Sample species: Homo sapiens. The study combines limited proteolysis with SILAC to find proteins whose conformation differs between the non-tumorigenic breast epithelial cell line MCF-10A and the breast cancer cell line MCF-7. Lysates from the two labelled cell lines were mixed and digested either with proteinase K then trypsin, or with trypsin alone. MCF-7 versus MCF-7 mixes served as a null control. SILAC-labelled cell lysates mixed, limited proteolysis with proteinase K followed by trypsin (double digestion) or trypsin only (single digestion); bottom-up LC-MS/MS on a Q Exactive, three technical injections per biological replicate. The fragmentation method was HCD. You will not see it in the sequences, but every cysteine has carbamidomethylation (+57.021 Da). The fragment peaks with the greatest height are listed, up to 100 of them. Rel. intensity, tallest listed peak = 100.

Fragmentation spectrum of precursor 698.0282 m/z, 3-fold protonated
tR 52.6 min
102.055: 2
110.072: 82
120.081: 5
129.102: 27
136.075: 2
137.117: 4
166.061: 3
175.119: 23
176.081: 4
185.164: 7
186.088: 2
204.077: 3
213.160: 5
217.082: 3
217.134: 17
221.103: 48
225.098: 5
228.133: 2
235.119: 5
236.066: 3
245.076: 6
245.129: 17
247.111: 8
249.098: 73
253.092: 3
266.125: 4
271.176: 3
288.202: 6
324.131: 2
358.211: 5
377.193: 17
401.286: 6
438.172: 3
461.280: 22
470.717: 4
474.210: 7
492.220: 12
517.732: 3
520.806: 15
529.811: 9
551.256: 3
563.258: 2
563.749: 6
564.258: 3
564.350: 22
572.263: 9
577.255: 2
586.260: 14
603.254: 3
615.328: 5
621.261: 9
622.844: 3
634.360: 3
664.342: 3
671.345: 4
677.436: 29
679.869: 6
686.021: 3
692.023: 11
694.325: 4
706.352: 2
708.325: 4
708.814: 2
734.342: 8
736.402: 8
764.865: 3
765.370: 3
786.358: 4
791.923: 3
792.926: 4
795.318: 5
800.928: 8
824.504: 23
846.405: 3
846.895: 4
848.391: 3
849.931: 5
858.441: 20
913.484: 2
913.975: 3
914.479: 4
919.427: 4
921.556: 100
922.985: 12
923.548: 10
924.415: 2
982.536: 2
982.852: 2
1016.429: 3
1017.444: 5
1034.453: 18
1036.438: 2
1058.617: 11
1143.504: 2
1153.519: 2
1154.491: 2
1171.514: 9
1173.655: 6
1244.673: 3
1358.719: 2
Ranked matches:
* (-17.03)-QHKDELNADHPFIYIIR | almost certain
Elemental formula: C96H142N26O27; Explained intensity: 80%; Precursor neutral mass: 2091.063 Da; Order not shown by the fragments: Q1-H2
Identified fragments:
175.119: y1
288.202: y2
401.286: y3
564.350: y4
677.436: y5
824.504: y6
921.556: y7
461.280: y7++
1058.617: y8
529.811: y8++
1244.673: y10
622.844: y10++
1358.719: y11
679.869: y11++
736.402: y12++
800.928: y13++
858.441: y14++
615.328: y15+++
249.098: b2
377.193: b3
492.220: b4
621.261: b5
734.342: b6
848.391: b7
919.427: b8
1034.453: b9
517.732: b9++
1171.514: b10
586.260: b10++
708.325: b12++
764.865: b13++
846.405: b14++
271.176: y2-NH3
671.345: y11-NH3++
791.923: y13-H2O++
849.931: y14-NH3++
913.484: y15-H2O++
913.975: y15-NH3++
474.210: b4-H2O
603.254: b5-H2O
1154.491: b10-NH3
577.255: b10-H2O++
221.103: a2
706.352: a6
692.023: p-H2O+++
186.088: internal NA
217.082: internal DE-CO
217.134: internal PF-CO
225.098: internal DH-CO
228.133: internal LN
235.119: internal HP
245.076: internal DE
245.129: internal PF
253.092: internal DH
324.131: internal ADH
358.211: internal PFI
438.172: internal NADH
634.360: internal PFIYI
102.055: immonium E
110.072: immonium H
120.081: immonium F
136.075: immonium Y
765.370: b13++ isotope
914.479: y15-NH3++ isotope